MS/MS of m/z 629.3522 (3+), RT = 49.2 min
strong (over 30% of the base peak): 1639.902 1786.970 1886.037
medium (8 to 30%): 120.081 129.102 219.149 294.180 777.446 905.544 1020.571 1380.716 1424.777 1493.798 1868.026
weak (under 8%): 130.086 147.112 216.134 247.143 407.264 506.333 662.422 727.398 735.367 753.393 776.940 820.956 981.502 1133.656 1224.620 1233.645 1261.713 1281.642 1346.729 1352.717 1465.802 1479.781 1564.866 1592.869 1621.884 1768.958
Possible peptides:
1. VFSKYQLDKDGVVLFK (almost certain)
Modified residues: none
Formula: C90H140N20O24
Precursor mass error: -0.1 ppm
Bond coverage: 15 of 15
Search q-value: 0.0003
Measured neutral mass: 1885.035 Da
Residues the ladder does not order: none
Peak labels:
120.081,imm F
129.102,y1-H2O
130.086,y1-NH3
147.112,y1
216.134,SK internal
219.149,a2
247.143,b2
294.180,y2
407.264,y3
506.333,y4
662.422,y6
753.393,b6
776.940,y13^2
777.446,y7
905.544,y8
981.502,b8
1020.571,y9
1133.656,y10
1224.620,b10
1261.713,y11
1281.642,b11
1352.717,a12
1380.716,b12
1424.777,y12
1479.781,b13
1564.866,a14
1592.869,b14
1621.884,y14-H2O
1639.902,y14
1768.958,y15-H2O
1786.970,y15
1886.037,precursor

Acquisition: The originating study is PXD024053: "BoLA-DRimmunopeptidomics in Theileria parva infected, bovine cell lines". This sample is of Bos taurus origin. Protease digestion: not performed.